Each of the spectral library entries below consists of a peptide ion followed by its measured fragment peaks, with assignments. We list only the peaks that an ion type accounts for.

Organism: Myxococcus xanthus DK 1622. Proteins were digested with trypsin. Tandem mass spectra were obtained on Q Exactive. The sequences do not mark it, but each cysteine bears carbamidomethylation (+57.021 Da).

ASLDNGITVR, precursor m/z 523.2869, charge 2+
'74.061': 38 imm T
'86.097': 1000 imm L/I
'87.056': 26 imm N
'112.087': 15 imm R-NH3
'131.081': 64 a2
'158.092': 46 y1-NH3
'159.076': 111 b2
'175.119': 198 y1
'244.166': 15 a3
'254.150': 54 b3-H2O
'358.210': 13 y3-NH3
'375.235': 82 y3
'488.318': 30 y4
'545.344': 85 y5
'659.383': 109 y6
'757.386': 30 y7-NH3
'774.410': 161 y7
'887.490': 36 y8
Conf.: 0.99

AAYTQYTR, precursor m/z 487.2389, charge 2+
'74.061': 58 imm T
'84.045': 69 imm Q-NH3
'101.072': 71 imm Q
'112.087': 19 imm R-NH3
'115.087': 317 a2
'136.076': 1000 imm Y
'143.082': 199 b2
'158.093': 24 y1-NH3
'175.119': 164 y1
'212.104': 13 internal TQ-H2O
'230.114': 45 internal TQ
'237.124': 67 internal YT-CO
'247.108': 19 internal YT-H2O
'265.119': 81 internal YT
'276.166': 49 y2
'306.147': 17 b3
'407.197': 94 b4
'439.230': 168 y3
'442.715': 23 y7-H2O(2+)
'550.262': 26 y4-NH3
'567.290': 214 y4
'650.327': 17 y5-H2O
'668.337': 362 y5
'813.385': 43 y6-H2O
'831.397': 200 y6
Conf.: 0.99

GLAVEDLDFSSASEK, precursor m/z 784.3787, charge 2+
'120.081': 63 imm F
'129.102': 108 y1-H2O
'130.087': 25 y1-NH3
'143.118': 645 a2
'147.113': 57 y1
'171.113': 847 b2
'185.129': 21 internal LA
'201.124': 92 internal VE-CO
'207.113': 11 internal FS-CO
'229.118': 97 internal VE
'235.107': 16 internal FS
'242.150': 1000 b3
'245.076': 34 internal ED
'258.145': 31 y2-H2O
'263.102': 20 internal DF
'276.155': 35 y2
'282.145': 26 internal AVE-H2O
'300.156': 69 internal AVE
'313.224': 136 a4
'341.218': 99 b4
'344.145': 76 internal VED
'363.188': 139 y3
'415.181': 32 internal AVED
'434.225': 83 y4
'452.251': 18 b5-H2O
'470.260': 32 b5
'473.190': 21 internal EDLD
'521.257': 145 y5
'585.287': 22 b6
'608.289': 201 y6
'755.356': 229 y7
'852.380': 18 y8-H2O
'870.384': 306 y8
'983.468': 167 y9
'1080.492': 19 y10-H2O
'1098.495': 362 y10
'1209.530': 107 y11-H2O
'1227.539': 538 y11
'1326.607': 151 y12
'1397.643': 65 y13
Conf.: 0.99

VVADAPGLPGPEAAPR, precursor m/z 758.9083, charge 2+
'143.117': 23 internal VA-CO
'155.082': 98 internal PG
'169.096': 31 internal AP
'171.113': 45 internal VA
'171.149': 308 a2
'175.119': 78 y1
'187.072': 33 internal AD
'199.144': 293 b2
'201.086': 21 internal EA
'226.117': 25 internal APG
'268.165': 107 internal PGL
'270.181': 65 b3
'272.173': 57 y2
'284.124': 20 internal DAP
'286.140': 145 internal VAD
'339.202': 53 internal APGL
'341.145': 19 internal DAPG
'343.208': 42 y3
'357.177': 298 internal VADA
'367.195': 23 b4-H2O
'385.209': 159 b4
'397.712': 91 y8(2+)
'414.246': 58 y4
'428.251': 82 a5
'456.245': 78 b5
'523.250': 27 internal PGPEAA
'531.290': 104 y11(2+)
'535.287': 18 b6-H2O
'553.297': 20 b6
'640.344': 41 y6
'697.358': 42 y7
'723.404': 27 b8
'777.388': 27 y8-NH3
'794.416': 1000 y8
'956.513': 23 b11-H2O
'964.521': 108 y10
'1061.574': 961 y11
'1132.609': 89 y12
'1247.635': 63 y13
'1318.676': 113 y14
Conf.: 0.99

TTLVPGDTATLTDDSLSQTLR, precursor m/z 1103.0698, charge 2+
'175.107': 10 a2
'175.120': 72 y1
'185.092': 150 b2-H2O
'185.165': 57 internal LV-CO
'203.103': 116 b2
'213.161': 11 internal LV
'215.140': 23 internal TL
'270.109': 96 internal PGD
'288.201': 12 y2
'298.176': 776 b3-H2O
'316.187': 408 b3
'371.157': 54 internal PGDT
'387.261': 97 a4
'389.252': 28 y3
'397.247': 13 b4-H2O
'415.255': 112 b4
'442.194': 58 internal PGDTA
'517.313': 13 y4
'543.244': 26 internal PGDTAT
'604.339': 50 y5
'717.434': 15 y6
'804.457': 127 y7
'886.936': 80 y17-H2O(2+)
'895.942': 368 y17(2+)
'919.483': 100 y8
'945.483': 31 y18(2+)
'1034.513': 95 y9
'1135.560': 230 y10
'1248.640': 121 y11
'1349.688': 152 y12
'1420.733': 67 y13
'1521.779': 107 y14
'1693.824': 54 y16
'1772.858': 56 y17-H2O
'1790.876': 1000 y17
Conf.: 0.99